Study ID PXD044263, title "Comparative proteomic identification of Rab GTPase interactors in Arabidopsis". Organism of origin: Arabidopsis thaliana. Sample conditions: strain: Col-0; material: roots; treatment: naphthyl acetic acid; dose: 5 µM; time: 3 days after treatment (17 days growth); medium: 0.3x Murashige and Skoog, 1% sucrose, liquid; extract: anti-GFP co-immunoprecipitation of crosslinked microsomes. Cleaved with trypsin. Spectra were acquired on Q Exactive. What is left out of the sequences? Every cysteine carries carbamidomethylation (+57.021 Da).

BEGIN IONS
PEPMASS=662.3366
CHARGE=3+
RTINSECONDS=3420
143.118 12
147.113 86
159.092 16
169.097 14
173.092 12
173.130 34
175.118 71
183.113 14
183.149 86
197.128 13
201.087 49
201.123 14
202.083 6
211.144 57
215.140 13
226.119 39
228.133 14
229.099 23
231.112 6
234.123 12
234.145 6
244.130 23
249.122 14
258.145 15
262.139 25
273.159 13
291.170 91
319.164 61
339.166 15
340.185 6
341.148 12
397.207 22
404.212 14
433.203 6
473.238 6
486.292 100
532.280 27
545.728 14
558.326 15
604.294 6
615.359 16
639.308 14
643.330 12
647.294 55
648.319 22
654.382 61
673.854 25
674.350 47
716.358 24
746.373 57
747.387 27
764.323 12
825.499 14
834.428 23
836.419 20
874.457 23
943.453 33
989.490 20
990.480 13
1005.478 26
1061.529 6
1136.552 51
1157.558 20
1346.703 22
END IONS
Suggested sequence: FKAEYPIFDKVDVNGDK
Match confidence: high, 99%
Modified residues: none; Elemental formula: C92H137N21O28; Precursor error: -3.1 ppm; Share of listed intensity explained: 29%; Bond coverage: 11 of 16; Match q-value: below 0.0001; Precursor neutral mass: 1983.988 Da; Stretches of unproven order: F1-Y5, P6-I7
What each peak is: y1 at 147.11; y3 at 319.16; y7 at 746.37; y6 at 647.29; y10 at 1136.55; y5 at 532.28; y12 2+ at 673.85; y2 at 262.14; y2-H2O at 244.13; y8 at 874.46; y12 at 1346.70; y9 at 989.49; b5 at 639.31; int. PIFD at 473.24; y4 at 433.20